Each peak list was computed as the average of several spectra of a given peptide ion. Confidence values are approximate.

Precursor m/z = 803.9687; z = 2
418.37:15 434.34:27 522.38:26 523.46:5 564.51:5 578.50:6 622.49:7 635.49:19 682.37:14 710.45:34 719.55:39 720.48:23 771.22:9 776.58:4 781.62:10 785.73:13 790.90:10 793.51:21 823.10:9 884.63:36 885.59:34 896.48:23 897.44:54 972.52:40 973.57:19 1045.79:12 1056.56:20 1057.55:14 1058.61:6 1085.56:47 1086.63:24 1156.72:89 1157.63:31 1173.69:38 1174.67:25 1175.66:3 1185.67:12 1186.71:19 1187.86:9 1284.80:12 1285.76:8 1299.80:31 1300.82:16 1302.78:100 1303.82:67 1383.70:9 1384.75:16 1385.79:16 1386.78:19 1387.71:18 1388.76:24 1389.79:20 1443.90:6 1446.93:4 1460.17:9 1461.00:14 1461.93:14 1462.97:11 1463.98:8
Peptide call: (+304.21)-EEFVYLAK(+304.21) (good)
Modifications: an iTRAQ 8-plex tag on the N-terminus and an iTRAQ 8-plex tag on K8 | Elemental formula: C62[13C]14H119N15[15N]2O20 | Monoisotopic mass: 1605.9228 Da | Matched intensity: 39% | Protein match: 14-3-3-like protein GF14 phi (GRF4, P46077) | Residues: 12-19 | Organism: Arabidopsis thaliana
Peak annotations: 522.38 [y(2) +AK(+304.21)]; 635.49 [y(3) +L]; 897.44 [y(5) +VY]; 1173.69 [y(7) +EF]; 710.45 [b(3) +(+304.21)-EEF]; 972.52 [b(5) +VY]; 1085.56 [b(6) +L]; 1156.72 [b(7) +A]; 578.50 [y(7)-18^2+]; 682.37 [a(3)]; 434.34 [b(1) or y(1)-17]; 523.46 [y(2) M+1]; 973.57 [b(5) M+1]; 1086.63 [b(6) M+1]; 1157.63 [b(7) M+1]; 1174.67 [y(7) M+1]

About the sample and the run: Origin (species): Arabidopsis thaliana. Spectra were acquired by CID fragmentation. The fragment scans are low resolution (about ±0.5 m/z).